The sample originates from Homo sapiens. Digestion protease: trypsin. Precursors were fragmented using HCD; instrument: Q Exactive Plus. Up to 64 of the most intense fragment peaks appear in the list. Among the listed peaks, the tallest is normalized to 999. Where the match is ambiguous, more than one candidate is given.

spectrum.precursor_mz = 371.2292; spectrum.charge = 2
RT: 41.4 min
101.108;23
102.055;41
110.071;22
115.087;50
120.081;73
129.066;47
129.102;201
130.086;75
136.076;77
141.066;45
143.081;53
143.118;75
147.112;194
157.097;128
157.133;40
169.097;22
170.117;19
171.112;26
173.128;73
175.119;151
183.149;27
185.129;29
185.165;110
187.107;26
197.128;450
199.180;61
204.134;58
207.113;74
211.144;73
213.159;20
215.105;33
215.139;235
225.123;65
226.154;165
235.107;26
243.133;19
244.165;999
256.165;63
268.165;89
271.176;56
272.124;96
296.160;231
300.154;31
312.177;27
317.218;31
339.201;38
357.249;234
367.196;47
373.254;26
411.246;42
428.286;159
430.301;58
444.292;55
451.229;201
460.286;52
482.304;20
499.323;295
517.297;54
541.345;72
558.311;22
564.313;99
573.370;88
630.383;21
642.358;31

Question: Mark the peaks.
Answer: 101.108 immonium K, 102.055 a1+, 115.087 internal-AA-CO, 129.102 y1-H2O+, 130.086 y1-NH3+, 143.081 internal-AA, 147.112 y1+, 157.133 internal-LA-CO, 183.149 internal-LP-CO, 185.129 internal-LA, 211.144 internal-LP, 215.139 a2+, 225.123 b2-H2O+, 226.154 y2-H2O+, 243.133 b2+, 244.165 y2+, 256.165 internal-LAA, 296.160 b3-H2O+, 357.249 y3+, 367.196 b4-H2O+, 428.286 y4+, 499.323 y5+

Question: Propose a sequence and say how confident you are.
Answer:
* ELAALPK	99%